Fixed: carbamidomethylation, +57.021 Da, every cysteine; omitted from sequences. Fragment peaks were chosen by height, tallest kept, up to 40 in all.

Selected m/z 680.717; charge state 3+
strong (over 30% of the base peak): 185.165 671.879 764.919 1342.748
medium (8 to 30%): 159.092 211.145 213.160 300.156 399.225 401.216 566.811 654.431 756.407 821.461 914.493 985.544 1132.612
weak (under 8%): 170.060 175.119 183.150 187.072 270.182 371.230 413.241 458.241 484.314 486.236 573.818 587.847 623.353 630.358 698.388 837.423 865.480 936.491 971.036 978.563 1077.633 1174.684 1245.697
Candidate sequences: {"VLGELWPLFGGQLTKPER": "99%"}
Modified residues: none
Molecular formula: C96H150N24O25
Theoretical neutral mass: 2039.1204 Da
Cleavages seen: 12 of 17
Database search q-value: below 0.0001
Stretches of unproven order: G10-L13, T14-K15, P16-E17
Peaks accounted for: 671.879 [y_12^2+], 764.919 [y_13^2+], 185.165 [a_2], 1342.748 [y_12], 914.493 [y_16^2+], 300.156 [int LGE], 985.544 [y_9], 1132.612 [y_10], 213.160 [b_2], 566.811 [y_10^2+], 401.216 [y_3], 159.092 [immonium W], 399.225 [b_4], 756.407 [y_13-NH3^2+], 211.145 [int PL], 821.461 [y_14^2+], 183.150 [int PL-CO], 486.236 [int GELW], 270.182 [b_3], 630.358 [y_5], 623.353 [y_11^2+], 413.241 [int LGEL], 1245.697 [y_11], 698.388 [b_6], 175.119 [y_1], 371.230 [a_4], 971.036 [y_17^2+], 187.072 [int GE]
Further peaks fit a co-eluting peptide: WPVLGQLVFSSK (2+), giving 865.480 [y_8], 978.563 [y_9], 1077.633 [y_10], 1174.684 [y_11]

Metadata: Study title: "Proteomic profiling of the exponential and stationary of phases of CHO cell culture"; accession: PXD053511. Sample from Cricetulus griseus. Recorded for this sample: strain: CHO-K1GS (non-antibody producing); material: cell pellet; medium: CD FortiCHO with 4 mM L-glutamine; treatment: cycloheximide before harvest; dose: 100 µg/ml for 5 min; time: 96 h (exponential phase). Protein digestion was performed with trypsin. Instrument and fragmentation method: Orbitrap Eclipse, HCD.